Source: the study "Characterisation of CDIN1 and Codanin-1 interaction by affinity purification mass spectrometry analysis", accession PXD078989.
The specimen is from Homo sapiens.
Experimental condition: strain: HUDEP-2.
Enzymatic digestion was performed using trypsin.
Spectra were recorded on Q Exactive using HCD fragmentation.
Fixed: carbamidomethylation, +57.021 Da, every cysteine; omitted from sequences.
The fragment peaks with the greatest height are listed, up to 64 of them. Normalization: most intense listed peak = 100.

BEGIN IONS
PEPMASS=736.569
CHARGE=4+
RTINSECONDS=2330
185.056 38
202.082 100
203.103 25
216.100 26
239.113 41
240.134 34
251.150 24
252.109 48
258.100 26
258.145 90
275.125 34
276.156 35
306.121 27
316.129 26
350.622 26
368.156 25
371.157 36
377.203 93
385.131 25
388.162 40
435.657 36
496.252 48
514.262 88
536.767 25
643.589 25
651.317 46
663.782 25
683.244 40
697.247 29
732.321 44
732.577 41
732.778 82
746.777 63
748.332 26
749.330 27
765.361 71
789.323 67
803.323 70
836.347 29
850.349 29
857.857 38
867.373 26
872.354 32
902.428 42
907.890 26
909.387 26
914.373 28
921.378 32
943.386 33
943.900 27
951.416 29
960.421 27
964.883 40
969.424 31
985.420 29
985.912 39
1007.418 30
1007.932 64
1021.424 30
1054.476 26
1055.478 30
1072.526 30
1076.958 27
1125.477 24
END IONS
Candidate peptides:
1. SNWEAGNTFTCSVLHEGLHNHHTEK and a calcium ion in place of two protons (+37.947 Da), position not fixed by the fragments: tentative
Observed mass: 2942.247 Da
Explained peaks: b2 at 202.082; y3 at 377.203; y2-18 at 258.145; y4 at 514.262; y6 at 765.361; y4-18 at 496.252; y5 at 651.317; parent-17^4 at 732.321; y7 at 902.428; parent-17^4 iso1 at 732.577; b3 at 388.162; b17^2 at 964.883; b2-17 at 185.056; y2 at 276.156; b18^2 at 1021.424; y9 at 1072.526; y6-17 at 748.332; y9^2 at 536.767; int HTE at 368.156